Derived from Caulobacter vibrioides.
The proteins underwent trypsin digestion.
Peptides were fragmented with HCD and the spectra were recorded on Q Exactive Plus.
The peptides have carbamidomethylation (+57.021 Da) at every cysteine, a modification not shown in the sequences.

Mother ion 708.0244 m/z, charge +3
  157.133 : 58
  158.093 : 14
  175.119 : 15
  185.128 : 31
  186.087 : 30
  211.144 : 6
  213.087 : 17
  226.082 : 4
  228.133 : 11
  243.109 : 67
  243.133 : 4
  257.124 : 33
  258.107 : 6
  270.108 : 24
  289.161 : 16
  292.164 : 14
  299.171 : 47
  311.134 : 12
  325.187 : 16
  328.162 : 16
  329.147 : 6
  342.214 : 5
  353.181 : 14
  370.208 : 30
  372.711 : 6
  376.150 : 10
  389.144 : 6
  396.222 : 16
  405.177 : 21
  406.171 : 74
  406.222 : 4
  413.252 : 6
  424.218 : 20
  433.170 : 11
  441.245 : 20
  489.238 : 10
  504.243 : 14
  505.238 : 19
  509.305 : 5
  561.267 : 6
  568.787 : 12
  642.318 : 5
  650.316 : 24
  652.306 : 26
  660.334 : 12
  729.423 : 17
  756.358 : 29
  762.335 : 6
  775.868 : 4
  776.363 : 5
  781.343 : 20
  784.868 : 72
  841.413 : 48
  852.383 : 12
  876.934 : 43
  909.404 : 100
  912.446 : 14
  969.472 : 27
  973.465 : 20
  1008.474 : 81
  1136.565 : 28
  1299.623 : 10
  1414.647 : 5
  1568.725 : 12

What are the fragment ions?
157.133 a2
158.093 y1-NH3
175.119 y1
185.128 b2
186.087 internal NA
213.087 internal PD
228.133 internal LN
257.124 internal NAA
258.107 internal GAE
270.108 internal GPD
289.161 y2
292.164 internal YK
299.171 b3
342.214 a4
353.181 b4-NH3
370.208 b4
376.150 internal PDY
413.252 a5
424.218 b5-NH3
433.170 internal GPDY
441.245 b5
489.238 y4
504.243 internal PDYK
568.787 y10^2
650.316 y11^2
652.306 y5
660.334 internal PDYKVG
756.358 y13^2
775.868 y14-H2O^2
776.363 y14-NH3^2
781.343 y6
784.868 y14^2
841.413 y15^2
852.383 y7
876.934 y16^2
909.404 y8
912.446 y17^2
969.472 y18^2
1008.474 y9
1136.565 y10
1299.623 y11
1414.647 y12
1568.725 y14

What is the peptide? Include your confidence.
ALNAALGPDYKVGAEYAENR - 0.99

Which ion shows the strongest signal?
The signal at m/z 909.404 is annotated y8: the last 8 residues (GAEYAENR), charge 1+.